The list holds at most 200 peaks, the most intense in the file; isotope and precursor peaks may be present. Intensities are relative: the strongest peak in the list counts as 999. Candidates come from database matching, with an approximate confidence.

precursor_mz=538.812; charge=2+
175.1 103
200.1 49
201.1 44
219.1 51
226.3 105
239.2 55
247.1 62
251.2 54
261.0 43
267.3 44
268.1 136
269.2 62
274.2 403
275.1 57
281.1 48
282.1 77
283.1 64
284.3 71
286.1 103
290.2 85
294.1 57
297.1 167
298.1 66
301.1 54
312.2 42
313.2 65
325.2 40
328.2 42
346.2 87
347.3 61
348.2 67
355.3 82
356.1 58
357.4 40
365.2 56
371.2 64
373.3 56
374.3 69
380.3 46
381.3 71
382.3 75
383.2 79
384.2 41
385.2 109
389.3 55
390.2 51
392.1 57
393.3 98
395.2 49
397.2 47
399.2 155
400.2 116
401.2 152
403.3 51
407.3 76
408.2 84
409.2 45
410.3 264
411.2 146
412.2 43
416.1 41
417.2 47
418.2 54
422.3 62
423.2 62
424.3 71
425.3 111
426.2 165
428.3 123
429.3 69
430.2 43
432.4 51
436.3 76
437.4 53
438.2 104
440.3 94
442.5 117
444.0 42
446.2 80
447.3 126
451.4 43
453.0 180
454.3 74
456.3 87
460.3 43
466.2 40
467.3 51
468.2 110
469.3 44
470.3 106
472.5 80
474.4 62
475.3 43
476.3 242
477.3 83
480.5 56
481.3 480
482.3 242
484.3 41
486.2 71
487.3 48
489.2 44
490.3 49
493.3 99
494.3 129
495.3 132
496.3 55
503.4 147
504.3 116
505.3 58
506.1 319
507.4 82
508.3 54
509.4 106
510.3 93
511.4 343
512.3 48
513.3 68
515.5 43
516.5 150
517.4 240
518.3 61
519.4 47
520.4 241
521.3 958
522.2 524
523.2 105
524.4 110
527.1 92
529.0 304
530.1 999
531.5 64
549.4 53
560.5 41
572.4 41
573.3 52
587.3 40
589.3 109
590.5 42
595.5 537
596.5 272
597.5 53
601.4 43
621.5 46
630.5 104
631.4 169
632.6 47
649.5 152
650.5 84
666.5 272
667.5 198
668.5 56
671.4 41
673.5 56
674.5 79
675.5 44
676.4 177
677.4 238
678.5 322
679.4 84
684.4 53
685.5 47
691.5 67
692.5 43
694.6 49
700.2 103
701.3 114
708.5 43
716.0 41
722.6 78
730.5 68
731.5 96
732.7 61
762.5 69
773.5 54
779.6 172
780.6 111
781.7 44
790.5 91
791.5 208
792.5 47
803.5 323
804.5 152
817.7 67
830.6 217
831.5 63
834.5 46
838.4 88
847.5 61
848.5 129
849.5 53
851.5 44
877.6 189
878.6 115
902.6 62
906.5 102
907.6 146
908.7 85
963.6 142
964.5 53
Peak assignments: y1 (175.1) | y2 (274.2) | b3 (284.3) | b4 (355.3) | b5-H2O (493.3) | b5-NH3 (494.3) | b5 (511.4) | b5 13C (512.3) | precursor-H2O++ (530.1) | b7 (803.5) | b7 13C (804.5) | b8 (902.6) | y7 (906.5) | y8 (963.6) | y8 13C (964.5)
Candidate peptides:
- LGLAREYVR [80%]
- AKDILFDVR [10%]
Another sequence also explains some of the peaks.
Observed mass: 1075.609 Da

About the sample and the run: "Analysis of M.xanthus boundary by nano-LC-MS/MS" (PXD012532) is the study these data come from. organism=Myxococcus xanthus DK 1622. Experimental condition: strain: DK1622; material: colony cells from interaction zone; medium: CTT agar (1.5%); pairing: wild type with wild type (non-boundary); genotype: wild type. enzyme=trypsin. For these measurements the instrument was LTQ Orbitrap Velos and fragmentation was done by CID. MS2 resolution: low (0.5 m/z tolerance).